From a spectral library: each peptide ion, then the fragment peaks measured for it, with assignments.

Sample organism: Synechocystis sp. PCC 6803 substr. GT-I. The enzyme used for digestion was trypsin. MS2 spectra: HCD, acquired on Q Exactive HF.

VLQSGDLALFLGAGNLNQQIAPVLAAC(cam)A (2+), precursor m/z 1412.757
701.365, 999 [y7+] / 452.287, 545 [PVLAA internal] / 381.250, 517 [IAPV internal] / 772.402, 425 [y8+] / 250.086, 419 [y2+] / 310.212, 371 [PVL internal] / 1044.574, 308 [b10+] / 784.420, 293 [b8+] / 505.244, 287 [y5+] / 897.509, 284 [b9+] /
197.129, 239 / 321.123, 226 [y3+] / 1157.656, 224 [b11+] / 523.324, 220 / 232.075, 194 [y2-H2O+] / 1409.671, 182 / 1409.870, 178 / 1406.693, 155 / 967.496, 152 / 950.469, 148 /
612.317, 143 [PVLAAC(cam) internal] / 424.291, 138 / 896.457, 138 / 1409.070, 132 / 303.112, 126 [y3-H2O+] / 1227.646, 123 / 1409.473, 123 / 268.165, 119 [APV internal] / 557.293, 119 / 353.254, 118 /
392.160, 118 [y4+] / 1392.861, 116 / 1080.586, 114 / 1406.484, 113 / 416.195, 109 [LAAC(cam) internal] / 713.387, 109 [b7+] / 339.203, 106 / 656.363, 105 / 1392.665, 104 / 1156.613, 102 /
1009.538, 101 / 1569.874, 100 [b16+] / 685.345, 99 / 1408.872, 94 / 1667.857, 93 [y17+] / 1410.284, 91 / 766.414, 91 [b8-H2O+] / 1285.720, 91 [b13+] / 1379.052, 90 / 839.439, 89 /
1214.671, 88 [b12+] / 1210.625, 86 / 1395.862, 86 / 1406.870, 86 / 1409.275, 86 / 683.356, 85 / 768.400, 84 / 945.507, 82 / 1139.601, 81 / 1396.057, 81 /
1392.472, 80 / 2107.123, 79 [b21-NH3+] / 783.377, 79 / 879.432, 76
Assignment confidence: 0.99

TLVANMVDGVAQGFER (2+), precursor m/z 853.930
978.464, 999 [y9+] / 1077.532, 673 [y10+] / 215.139, 540 [b2+] / 863.437, 433 [y8+] / 187.144, 323 [a2+] / 1393.654, 303 [y13+] / 1322.616, 283 [y12+] / 314.207, 230 [b3+] / 1208.573, 210 [y11+] / 707.347, 172 [y6+] /
482.261, 151 [b5-NH3+] / 630.328, 106 [b6+] / 508.252, 102 [y4+] / 175.119, 93 [y1+] / 285.155, 83 [VAN internal] / 613.301, 81 [b6-NH3+] / 416.196, 71 [VANM internal] / 317.128, 68 [ANM internal] / 636.310, 65 [y5+] / 806.417, 64 [y7+] /
186.087, 57 [AN internal] / 1492.724, 56 [y14+] / 385.244, 53 [b4+] / 961.443, 50 [y9-NH3+] / 499.288, 47 [b5+] / 284.161, 47 / 595.290, 46 / 1376.628, 46 [y13-NH3+] / 612.318, 45 [b6-H2O+] / 960.454, 42 [y9-H2O+] /
1023.017, 40 / 481.277, 39 [b5-H2O+] / 269.186, 37 / 1305.594, 37 [y12-NH3+] / 171.113, 36 [VA internal] / 383.228, 36 / 383.194, 36 / 1091.474, 35 / 1059.523, 31 [y10-H2O+] / 304.162, 30 [y2+] /
554.330, 30 / 143.118, 29 [VA-CO internal] / 1235.631, 29 / 454.264, 28 / 537.304, 28 / 712.368, 26 [b7-NH3+] / 246.091, 26 [NM internal] / 924.954, 25 / 585.306, 25 / 340.198, 24 /
647.325, 24 / 345.159, 24 [NMV internal] / 470.242, 24 / 539.271, 24 [y10++] / 399.169, 23 / 1324.607, 23 / 185.092, 22 / 1400.702, 21 / 882.418, 21 / 296.196, 20 [b3-H2O+] /
371.175, 19 / 451.230, 19 [y3+] / 932.457, 18 / 388.201, 18
Assignment confidence: 0.99

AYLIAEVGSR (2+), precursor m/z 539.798
618.321, 999 [y6+] / 86.097, 891 [imm(L/I)] / 235.108, 796 [b2+] / 207.113, 698 [a2+] / 731.405, 689 [y7+] / 136.076, 659 [imm(Y)] / 587.351, 538 / 844.489, 434 [y8+] / 348.192, 407 [b3+] / 199.181, 310 [LI-CO internal] /
547.284, 255 [y5+] / 173.129, 211 / 835.472, 188 / 734.419, 185 / 418.241, 171 [y4+] / 201.124, 155 / 244.166, 141 / 201.087, 132 [AE internal] / 319.172, 128 [y3+] / 173.092, 120 [AE-CO internal] /
120.081, 118 / 226.119, 117 / 223.108, 110 / 829.416, 109 / 876.463, 107 / 175.119, 101 [y1+] / 615.322, 98 / 227.176, 98 [LI internal] / 327.166, 82 / 296.161, 79 /
916.448, 78 / 294.179, 77 / 129.102, 75 / 147.113, 75 / 185.129, 73 [IA internal] / 706.353, 72 / 211.369, 65 / 486.291, 53 / 714.389, 53 / 272.160, 53 /
244.093, 51 / 798.374, 47 / 303.170, 45 / 366.130, 43 / 358.172, 42 / 345.177, 42 / 277.154, 41 [YL internal] / 219.080, 40 / 183.113, 39 / 101.071, 38 /
249.160, 38 [YL-CO internal] / 157.134, 38 [IA-CO internal] / 84.081, 38 / 300.155, 37 [AEV internal] / 835.395, 37 / 102.055, 37 [imm(E)] / 763.384, 37 / 221.129, 36 / 445.208, 34 / 155.082, 34 /
327.130, 34 / 191.085, 33 / 268.166, 33 / 251.103, 32
Assignment confidence: 0.99